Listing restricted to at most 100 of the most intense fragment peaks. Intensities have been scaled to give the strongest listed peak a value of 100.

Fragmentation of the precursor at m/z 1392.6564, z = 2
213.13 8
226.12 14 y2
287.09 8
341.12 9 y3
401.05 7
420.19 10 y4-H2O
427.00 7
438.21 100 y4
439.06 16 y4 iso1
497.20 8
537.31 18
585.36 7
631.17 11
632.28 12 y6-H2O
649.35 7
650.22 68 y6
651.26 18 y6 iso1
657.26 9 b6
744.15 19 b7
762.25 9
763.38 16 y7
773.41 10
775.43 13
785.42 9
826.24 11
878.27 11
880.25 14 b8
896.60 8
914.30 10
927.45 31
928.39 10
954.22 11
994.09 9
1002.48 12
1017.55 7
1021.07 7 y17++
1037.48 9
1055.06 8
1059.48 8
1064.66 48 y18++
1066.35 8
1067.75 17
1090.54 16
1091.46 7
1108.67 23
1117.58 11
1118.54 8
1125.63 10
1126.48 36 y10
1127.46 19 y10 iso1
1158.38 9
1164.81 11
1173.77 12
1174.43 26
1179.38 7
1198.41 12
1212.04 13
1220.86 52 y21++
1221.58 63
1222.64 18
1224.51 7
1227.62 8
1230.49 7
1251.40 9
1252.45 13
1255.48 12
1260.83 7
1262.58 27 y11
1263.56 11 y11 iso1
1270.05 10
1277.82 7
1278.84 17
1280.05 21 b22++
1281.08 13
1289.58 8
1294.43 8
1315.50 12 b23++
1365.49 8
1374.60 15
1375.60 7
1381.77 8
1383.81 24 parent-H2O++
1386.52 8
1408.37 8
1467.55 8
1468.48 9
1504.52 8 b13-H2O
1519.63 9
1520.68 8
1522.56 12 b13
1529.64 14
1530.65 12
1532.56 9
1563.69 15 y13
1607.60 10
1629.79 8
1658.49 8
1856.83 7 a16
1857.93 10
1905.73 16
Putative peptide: IDDPTDSK(+8)PEDWDK(+8)PEHIPDPDAK(+8), probability 0.99
Cleavages seen: 13 of 23 | Protein: Calreticulin (CALR, P27797) | Residues: 225-248 | Taxon: Homo sapiens

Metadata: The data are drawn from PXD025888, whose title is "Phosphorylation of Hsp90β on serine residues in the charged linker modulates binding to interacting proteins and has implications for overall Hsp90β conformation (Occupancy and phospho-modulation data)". The biological source of the sample is Homo sapiens. Instrument used: Orbitrap Fusion. MS2 resolution: low (0.5 m/z tolerance).